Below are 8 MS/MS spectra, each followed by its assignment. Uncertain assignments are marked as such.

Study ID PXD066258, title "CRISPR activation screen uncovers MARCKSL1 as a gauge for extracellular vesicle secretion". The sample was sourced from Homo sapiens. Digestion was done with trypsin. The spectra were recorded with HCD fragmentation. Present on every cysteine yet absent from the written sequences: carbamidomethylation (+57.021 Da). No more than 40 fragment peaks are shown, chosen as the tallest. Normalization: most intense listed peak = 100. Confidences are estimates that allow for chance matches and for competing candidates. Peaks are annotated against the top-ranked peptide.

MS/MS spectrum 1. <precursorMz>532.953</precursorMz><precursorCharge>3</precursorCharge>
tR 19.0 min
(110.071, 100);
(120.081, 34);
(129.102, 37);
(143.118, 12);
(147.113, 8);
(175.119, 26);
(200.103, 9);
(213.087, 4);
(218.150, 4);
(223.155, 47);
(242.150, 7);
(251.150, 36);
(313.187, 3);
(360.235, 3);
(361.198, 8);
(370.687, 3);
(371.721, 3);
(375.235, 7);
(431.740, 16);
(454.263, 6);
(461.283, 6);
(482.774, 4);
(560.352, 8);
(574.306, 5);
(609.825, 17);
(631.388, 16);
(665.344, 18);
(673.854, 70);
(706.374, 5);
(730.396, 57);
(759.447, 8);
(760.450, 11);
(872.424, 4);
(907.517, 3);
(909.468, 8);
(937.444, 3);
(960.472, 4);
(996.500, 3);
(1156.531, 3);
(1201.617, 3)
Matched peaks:
- 175.119: y1+ +R
- 375.235: y3+ +LS
- 706.374: y6+ +TTE
- 431.740: y7++ +R
- 574.306: y10++ +AVD
- 609.825: y11++ +A
- 673.854: y12++ +Q
- 730.396: y13++ +L
- 251.150: b2+ +HL
- 960.472: y8-NH3+
- 1201.617: y11-NH3+
- 665.344: y12-NH3++
- 361.198: b3-H2O+
- 223.155: a2+
- 200.103: int QA
- 242.150: int LQ
- 313.187: int LQA
- 110.071: immonium H
Candidate sequences: {"HLQAAVDRTTELSR": "almost certain"}
Modifications: none; Protein match: Protein bicaudal D homolog 2 (BICD2, Q8TD16); Taxon: Homo sapiens; Residues whose order the peaks leave open: A5-D7, T9-E11, L12-S13

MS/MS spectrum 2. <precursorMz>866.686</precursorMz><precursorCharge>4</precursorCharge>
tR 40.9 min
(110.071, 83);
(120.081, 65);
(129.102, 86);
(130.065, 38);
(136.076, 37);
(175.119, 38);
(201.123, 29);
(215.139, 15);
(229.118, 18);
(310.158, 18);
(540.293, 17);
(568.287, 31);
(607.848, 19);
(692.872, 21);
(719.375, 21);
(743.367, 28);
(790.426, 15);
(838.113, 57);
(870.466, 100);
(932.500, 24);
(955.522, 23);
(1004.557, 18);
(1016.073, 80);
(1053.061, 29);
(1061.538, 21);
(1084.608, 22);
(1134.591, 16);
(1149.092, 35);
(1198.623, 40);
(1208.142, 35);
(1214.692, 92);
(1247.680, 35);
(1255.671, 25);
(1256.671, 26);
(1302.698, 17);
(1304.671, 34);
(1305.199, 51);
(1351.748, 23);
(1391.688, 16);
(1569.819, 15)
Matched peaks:
- 175.119: y1+ +R
- 719.375: y6+
- 1302.698: y12+
- 1053.061: y20++
- 1208.142: y23++ +PNV
- 1256.671: y24++ +P
- 838.113: y24+++
- 1305.199: y25++ +P
- 870.466: y25+++
- 129.102: a2+
- 201.123: int VT
- 215.139: int LT
- 110.071: immonium H
- 120.081: immonium F
Candidate sequences: {"GVFM[+15.9949]MCIPPPNVTGSLHLGHALTNAIQDSLTR": "less likely", "GVFMM[+15.9949]CIPPPNVTGSLHLGHALTNAIQDSLTR": "less likely"}
These differ only in where the modification sits.

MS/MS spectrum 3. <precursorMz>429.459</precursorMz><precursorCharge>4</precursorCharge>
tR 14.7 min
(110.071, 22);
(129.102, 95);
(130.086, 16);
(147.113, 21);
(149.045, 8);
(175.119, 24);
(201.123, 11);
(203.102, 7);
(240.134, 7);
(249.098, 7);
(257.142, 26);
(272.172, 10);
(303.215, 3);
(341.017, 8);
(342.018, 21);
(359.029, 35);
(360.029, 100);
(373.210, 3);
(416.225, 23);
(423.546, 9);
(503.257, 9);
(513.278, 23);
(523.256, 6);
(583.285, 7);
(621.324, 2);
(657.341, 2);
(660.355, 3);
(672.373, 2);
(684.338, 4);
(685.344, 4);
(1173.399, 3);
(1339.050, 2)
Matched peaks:
- 175.119: y1+ +R
- 272.172: y2+ +P
- 416.225: y4+ +GS
- 513.278: y5+ +P
- 257.142: y5++
- 685.344: b5+
- 249.098: b2-NH3+
- 110.071: immonium H
Candidate sequences: {"QHYQKETESAPGSPR": "highly likely"}
Modifications: none; Protein match: La-related protein 1 (LARP1, Q6PKG0); Taxon: Homo sapiens; Residues whose order the peaks leave open: Q1-K5, E6-A10, G12-S13

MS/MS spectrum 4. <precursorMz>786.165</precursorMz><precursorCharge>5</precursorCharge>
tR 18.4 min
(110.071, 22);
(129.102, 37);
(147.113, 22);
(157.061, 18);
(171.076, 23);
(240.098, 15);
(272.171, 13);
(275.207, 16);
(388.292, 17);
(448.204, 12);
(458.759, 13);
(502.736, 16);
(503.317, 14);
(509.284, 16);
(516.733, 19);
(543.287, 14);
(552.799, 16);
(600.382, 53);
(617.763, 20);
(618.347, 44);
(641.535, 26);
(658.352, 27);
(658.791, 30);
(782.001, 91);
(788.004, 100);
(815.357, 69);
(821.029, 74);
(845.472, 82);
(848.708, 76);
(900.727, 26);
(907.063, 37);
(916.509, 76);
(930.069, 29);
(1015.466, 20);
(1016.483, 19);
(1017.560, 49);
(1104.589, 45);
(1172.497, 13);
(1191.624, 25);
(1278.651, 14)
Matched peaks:
- 147.113: y1+ +K
- 275.207: y2+ +K
- 388.292: y3+ +L
- 503.317: y4+ +D
- 618.347: y5+ +D
- 845.472: y7+ +NI
- 916.509: y8+ +A
- 458.759: y8++
- 1017.560: y9+ +T
- 509.284: y9++
- 1104.589: y10+ +S
- 552.799: y10++
- 1191.624: y11+ +S
- 1278.651: y12+ +S
- 448.204: b7++
- 516.733: b8++ +H
- 617.763: b10++ +SD
- 788.004: b21+++
- 821.029: b22+++ +V
- 129.102: y1-H2O+
- 1172.497: b21-H2O++
- 110.071: immonium H
Candidate sequences: {"ESREQHQHSDLDSNQTHSSGTVTSSSSTANIDDLKK": "highly likely"}
Modifications: none; Protein match: Cytoskeleton-associated protein 5 (CKAP5, Q14008); Taxon: Homo sapiens; Residues whose order the peaks leave open: E1-Q7, S9-D10, L11-T21, T23-S24, N30-I31

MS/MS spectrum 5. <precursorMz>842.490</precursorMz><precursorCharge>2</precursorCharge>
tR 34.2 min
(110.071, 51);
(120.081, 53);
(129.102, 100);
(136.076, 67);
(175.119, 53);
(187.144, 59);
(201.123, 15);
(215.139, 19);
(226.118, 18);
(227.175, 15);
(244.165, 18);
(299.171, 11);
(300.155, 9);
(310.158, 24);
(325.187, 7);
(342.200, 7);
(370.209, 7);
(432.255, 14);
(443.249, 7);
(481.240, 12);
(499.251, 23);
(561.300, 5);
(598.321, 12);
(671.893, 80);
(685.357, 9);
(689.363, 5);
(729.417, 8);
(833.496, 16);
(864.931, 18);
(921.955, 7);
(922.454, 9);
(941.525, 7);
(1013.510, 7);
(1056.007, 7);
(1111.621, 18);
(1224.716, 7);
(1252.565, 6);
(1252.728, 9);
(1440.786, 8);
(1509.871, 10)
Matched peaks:
- 175.119: y1+ +R
- 432.255: y4+ +AVS
- 561.300: y5+ +E
- 689.363: y6+ +Q
- 671.893: y12++
- 729.417: y13++ +D
- 227.175: b2+ +IL
- 342.200: b3+ +D
- 443.249: b4+ +T
- 1252.728: b11+
- 1509.871: b14+ +AVS
- 941.525: y8-NH3+
- 1111.621: y10-NH3+
- 1224.716: y11-NH3+
- 1440.786: y13-NH3+
- 833.496: precursor-H2O++
- 300.155: int EAV
Candidate sequences: {"ILDTLGLLRQEAVSR": "almost certain"}
Modifications: none; Protein match: Kanadaptin (SLC4A1AP, Q9BWU0); Taxon: Homo sapiens; Residues whose order the peaks leave open: L5-R9, A12-S14

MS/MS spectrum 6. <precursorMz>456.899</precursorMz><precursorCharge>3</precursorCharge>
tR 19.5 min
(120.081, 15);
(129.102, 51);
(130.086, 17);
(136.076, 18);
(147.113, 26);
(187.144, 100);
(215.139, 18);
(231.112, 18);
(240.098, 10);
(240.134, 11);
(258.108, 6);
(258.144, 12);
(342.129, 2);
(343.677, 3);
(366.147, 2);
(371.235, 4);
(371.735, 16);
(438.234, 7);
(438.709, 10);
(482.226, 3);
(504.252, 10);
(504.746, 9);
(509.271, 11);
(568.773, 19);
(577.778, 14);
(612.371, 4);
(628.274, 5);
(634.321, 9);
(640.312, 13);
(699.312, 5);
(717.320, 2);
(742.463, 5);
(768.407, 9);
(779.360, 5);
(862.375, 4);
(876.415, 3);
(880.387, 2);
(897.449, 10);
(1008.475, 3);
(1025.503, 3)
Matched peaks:
- 147.113: y1+ +K
- 438.234: y3+ +YQ
- 509.271: y4+ +A
- 640.312: y5+ +M
- 768.407: y6+ +K
- 897.449: y7+ +E
- 1025.503: y8+ +Q
- 577.778: y9++ +E
- 634.321: y10++ +L
- 215.139: b2+ +TL
- 129.102: y1-H2O+
- 130.086: y1-NH3+
- 258.144: y2-NH3+
- 1008.475: y8-NH3+
- 504.252: y8-H2O++
- 504.746: y8-NH3++
- 568.773: y9-H2O++
- 187.144: a2+
- 240.098: int EQ-H2O
- 258.108: int EQ
- 366.147: int MAY
- 136.076: immonium Y
Candidate sequences: {"TLEQEKMAYQK": "almost certain"}
Modifications: none; Protein match: TBC1 domain family member 4 (TBC1D4, O60343); Taxon: Homo sapiens; Residues whose order the peaks leave open: Y9-Q10

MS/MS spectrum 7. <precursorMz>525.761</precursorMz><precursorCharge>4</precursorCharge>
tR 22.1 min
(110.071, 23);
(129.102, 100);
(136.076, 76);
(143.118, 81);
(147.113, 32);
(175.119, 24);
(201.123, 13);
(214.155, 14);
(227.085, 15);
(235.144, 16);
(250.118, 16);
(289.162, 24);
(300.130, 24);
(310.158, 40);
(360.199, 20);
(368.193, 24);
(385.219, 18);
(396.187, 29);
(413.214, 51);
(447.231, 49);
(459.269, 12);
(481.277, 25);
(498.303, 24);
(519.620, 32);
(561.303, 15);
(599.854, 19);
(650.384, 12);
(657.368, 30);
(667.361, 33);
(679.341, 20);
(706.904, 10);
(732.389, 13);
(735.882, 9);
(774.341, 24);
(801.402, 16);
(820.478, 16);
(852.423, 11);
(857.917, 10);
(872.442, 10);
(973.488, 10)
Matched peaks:
- 147.113: y1+ +K
- 679.341: y11++
- 735.882: y12++ +L
- 857.917: y14++ +DE
- 129.102: y1-H2O+
- 368.193: b4-H2O+
- 143.118: a2+
- 136.076: immonium Y
Candidate sequences: {"GLNTDELGQKEEAKNYYK": "about even"}

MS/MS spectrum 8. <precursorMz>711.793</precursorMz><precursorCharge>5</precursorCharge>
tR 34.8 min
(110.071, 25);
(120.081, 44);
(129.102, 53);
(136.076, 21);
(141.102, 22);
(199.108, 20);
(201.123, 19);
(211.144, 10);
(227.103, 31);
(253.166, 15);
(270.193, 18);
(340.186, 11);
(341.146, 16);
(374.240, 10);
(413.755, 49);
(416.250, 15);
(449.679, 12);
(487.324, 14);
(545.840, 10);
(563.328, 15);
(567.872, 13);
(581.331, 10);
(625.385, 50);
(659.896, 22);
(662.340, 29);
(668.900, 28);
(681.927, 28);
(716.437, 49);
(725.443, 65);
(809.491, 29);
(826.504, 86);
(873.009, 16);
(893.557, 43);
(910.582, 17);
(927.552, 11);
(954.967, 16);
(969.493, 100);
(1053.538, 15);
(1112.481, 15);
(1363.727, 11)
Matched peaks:
- 374.240: y3+ +QVK
- 487.324: y4+ +L
- 826.504: y7+ +PEL
- 413.755: y7++
- 927.552: y8+ +T
- 1363.727: y11+ +YCL
- 969.493: y16++
- 1053.538: y18++ +PA
- 270.193: b2+ +LR
- 893.557: b8+
- 567.872: b10++ +KI
- 625.385: b11++ +D
- 681.927: b12++ +I
- 725.443: b13++ +S
- 809.491: b15++ +PA
- 129.102: y1-H2O+
- 253.166: b2-NH3+
- 716.437: b13-H2O++
- 199.108: int TP
- 201.123: int IS
- 211.144: int PI
- 227.103: int PE
- 340.186: int PEL
- 341.146: int PEN
- 581.331: int PELLQ
- 110.071: immonium H
- 136.076: immonium Y
Candidate sequences: {"LRPITAQLKIDISPAPENPHYCLTPELLQVK": "highly likely"}
Modifications: only the fixed ones; Protein match: Dedicator of cytokinesis protein 7 (DOCK7, Q96N67); Taxon: Homo sapiens; Residues whose order the peaks leave open: L1-R2, P3-L8, K9-I10, P14-A15, P16-H20, Y21-L23, P25-L27, Q29-K31